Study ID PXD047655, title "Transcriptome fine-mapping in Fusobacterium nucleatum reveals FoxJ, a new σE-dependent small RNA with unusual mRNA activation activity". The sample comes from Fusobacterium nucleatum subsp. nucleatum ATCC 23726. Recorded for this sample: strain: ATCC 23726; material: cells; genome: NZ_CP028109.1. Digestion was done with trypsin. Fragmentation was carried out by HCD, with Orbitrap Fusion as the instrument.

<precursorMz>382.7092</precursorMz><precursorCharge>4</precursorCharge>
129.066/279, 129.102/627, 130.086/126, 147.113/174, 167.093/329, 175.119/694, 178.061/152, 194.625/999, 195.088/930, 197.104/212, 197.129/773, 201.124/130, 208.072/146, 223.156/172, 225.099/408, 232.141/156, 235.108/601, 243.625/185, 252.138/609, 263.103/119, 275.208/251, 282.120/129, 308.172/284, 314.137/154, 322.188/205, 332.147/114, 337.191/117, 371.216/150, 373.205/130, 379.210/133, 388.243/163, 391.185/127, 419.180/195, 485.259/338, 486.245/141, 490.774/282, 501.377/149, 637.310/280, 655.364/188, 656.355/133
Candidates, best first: unassigned